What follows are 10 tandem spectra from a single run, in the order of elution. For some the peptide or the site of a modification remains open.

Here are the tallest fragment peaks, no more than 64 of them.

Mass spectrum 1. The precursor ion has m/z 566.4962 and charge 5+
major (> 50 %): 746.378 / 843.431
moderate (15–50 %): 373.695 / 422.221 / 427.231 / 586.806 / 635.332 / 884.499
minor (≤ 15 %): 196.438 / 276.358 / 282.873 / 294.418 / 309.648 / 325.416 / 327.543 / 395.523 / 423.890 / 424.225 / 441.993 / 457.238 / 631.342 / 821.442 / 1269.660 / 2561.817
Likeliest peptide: TSTTARPAASKPTSTTPSGGKPPASQTSR
Confidence: possible
Assigned peaks:
746.378 y7+
373.695 y7++
843.431 y8+
422.221 y8++
586.806 y12++
1269.660 y13+
635.332 y13++
423.890 y13+++
424.225 b13+++
427.231 int. PSGGK

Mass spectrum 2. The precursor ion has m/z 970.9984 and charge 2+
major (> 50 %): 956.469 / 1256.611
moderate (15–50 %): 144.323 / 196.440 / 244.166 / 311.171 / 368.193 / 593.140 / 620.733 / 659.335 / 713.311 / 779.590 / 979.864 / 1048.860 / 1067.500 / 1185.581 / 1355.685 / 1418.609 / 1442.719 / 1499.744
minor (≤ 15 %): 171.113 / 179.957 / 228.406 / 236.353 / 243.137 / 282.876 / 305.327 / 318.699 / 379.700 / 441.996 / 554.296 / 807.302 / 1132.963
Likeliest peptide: LGLSAGSVATQPAETNAEPK
Confidence: probable
Assigned peaks:
244.166 y2+
659.335 y6+
956.469 y9+
1185.581 y11+
1256.611 y12+
1355.685 y13+
1442.719 y14+
1499.744 y15+
171.113 b2+
1067.500 y10-NH3+

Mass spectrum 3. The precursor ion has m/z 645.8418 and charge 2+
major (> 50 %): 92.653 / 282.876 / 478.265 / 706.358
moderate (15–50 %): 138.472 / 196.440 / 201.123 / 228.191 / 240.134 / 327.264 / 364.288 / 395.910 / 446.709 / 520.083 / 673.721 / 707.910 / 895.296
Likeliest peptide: VTGVDIPMPYAK
Confidence: probable
Assigned peaks:
478.265 y4+
706.358 y6+
201.123 b2+
240.134 b3-H2O+

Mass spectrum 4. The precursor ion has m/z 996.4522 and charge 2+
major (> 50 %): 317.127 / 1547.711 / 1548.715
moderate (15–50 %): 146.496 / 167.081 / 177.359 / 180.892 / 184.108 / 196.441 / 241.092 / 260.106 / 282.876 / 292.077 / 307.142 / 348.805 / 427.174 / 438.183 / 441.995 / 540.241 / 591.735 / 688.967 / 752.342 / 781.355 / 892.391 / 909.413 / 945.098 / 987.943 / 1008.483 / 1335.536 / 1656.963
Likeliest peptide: QMGQPNDNVVQTLEMC(cam)K
Confidence: confident
Assigned peaks:
307.142 y2+
438.183 y3+
781.355 y6+
909.413 y7+
1008.483 y8+
1547.711 y13+
260.106 b2+
317.127 b3+
892.391 y7-NH3+
427.174 b4-H2O+
987.943 prec-NH3++
292.077 int. MC(cam)
540.241 int. PNDNV
1548.715 y13+ 13C

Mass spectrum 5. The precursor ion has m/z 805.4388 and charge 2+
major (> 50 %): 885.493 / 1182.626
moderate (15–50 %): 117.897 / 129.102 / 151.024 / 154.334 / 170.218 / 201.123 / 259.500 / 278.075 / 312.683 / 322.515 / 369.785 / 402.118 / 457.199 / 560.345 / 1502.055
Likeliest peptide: LSLNPAEPVTVWQR
Confidence: possible
Assigned peaks:
885.493 y7+
1182.626 y10+
201.123 b2+

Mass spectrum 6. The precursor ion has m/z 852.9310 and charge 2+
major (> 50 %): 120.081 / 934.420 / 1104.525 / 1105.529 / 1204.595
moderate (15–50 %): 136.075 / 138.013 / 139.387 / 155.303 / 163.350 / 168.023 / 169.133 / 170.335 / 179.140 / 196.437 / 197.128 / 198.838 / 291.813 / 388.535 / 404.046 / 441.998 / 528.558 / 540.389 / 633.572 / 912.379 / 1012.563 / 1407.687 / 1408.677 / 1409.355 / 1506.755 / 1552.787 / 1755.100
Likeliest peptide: TPVGFVGLGNMGTPMAR
Confidence: probable
Assigned peaks:
934.420 y9+
1104.525 y11+
1407.687 y14+
1506.755 y15+
120.081 immonium F
1105.529 y11+ 13C

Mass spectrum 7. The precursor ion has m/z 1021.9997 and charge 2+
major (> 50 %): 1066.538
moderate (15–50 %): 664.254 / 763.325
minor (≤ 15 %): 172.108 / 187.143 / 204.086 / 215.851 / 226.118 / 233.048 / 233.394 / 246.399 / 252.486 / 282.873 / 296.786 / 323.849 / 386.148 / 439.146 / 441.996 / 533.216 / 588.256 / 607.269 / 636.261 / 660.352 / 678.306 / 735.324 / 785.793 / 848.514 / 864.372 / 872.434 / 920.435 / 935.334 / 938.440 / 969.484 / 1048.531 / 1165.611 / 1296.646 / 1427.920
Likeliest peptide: TLPGAC(cam)FMVPPPDAEALEK
Confidence: probable
Assigned peaks:
660.352 y6+
872.434 y8+
969.484 y9+
1066.538 y10+
1165.611 y11+
1296.646 y12+
1048.531 y10-H2O+
187.143 a2+
226.118 int. PGA
386.148 int. PGAC(cam)
439.146 int. C(cam)FM
533.216 int. PGAC(cam)F
607.269 int. PPPDAE
664.254 int. PGAC(cam)FM

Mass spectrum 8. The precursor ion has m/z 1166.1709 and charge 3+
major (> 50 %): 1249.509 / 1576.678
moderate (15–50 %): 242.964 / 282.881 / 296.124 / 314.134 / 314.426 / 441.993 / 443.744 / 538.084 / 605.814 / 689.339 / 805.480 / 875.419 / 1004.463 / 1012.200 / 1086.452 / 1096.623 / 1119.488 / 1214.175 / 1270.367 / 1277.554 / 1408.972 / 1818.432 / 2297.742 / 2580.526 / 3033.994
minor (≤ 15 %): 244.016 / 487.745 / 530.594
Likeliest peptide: GSGQEFHDDLYPDTVGTTPAMSADEWWQGGNK
Confidence: probable
Assigned peaks:
689.339 y6+
875.419 y7+
1004.463 y8+
1119.488 y9+
1277.554 y11+
1576.678 y14+
1086.452 b10+
1249.509 b11+
296.124 int. PDT-H2O
314.134 int. PDT

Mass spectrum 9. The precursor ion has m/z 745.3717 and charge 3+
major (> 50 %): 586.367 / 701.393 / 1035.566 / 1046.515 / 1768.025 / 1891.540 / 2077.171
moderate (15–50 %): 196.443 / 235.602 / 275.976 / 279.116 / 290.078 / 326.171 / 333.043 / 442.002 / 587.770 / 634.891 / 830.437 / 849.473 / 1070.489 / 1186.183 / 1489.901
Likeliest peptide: LLPVEALC(cam)EYDTEDGQILR
Confidence: possible
Assigned peaks:
586.367 y5+
701.393 y6+
830.437 y7+
1046.515 y9+
326.171 int. PVE

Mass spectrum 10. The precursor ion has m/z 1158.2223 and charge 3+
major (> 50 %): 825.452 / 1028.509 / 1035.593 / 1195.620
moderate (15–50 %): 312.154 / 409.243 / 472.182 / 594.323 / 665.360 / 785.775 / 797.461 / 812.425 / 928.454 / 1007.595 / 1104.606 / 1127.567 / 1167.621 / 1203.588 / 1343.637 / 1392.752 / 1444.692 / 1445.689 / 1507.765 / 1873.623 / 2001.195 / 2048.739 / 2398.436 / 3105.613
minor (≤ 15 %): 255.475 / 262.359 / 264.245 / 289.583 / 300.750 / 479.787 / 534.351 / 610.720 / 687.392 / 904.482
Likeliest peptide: IIQRDQAPIC(cam)PVDASGC(cam)FTSEVTDFAGQYVK
Confidence: probable
Assigned peaks:
409.243 y3+
594.323 y5+
665.360 y6+
812.425 y7+
1028.509 y9+
1127.567 y10+
1343.637 y12+
1444.692 y13+
825.452 b7+
1035.593 b9+
1195.620 b10+
797.461 a7+
1007.595 a9+
1167.621 a10+
312.154 int. PVD
472.182 int. C(cam)PVD
1445.689 y13+ 13C

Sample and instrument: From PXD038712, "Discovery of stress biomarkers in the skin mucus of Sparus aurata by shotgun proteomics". Sample organism: Sparus aurata. Sample conditions: material: skin mucus; treatment: hypoxia. The proteins were cleaved with trypsin. The instrument in this experiment was Q Exactive.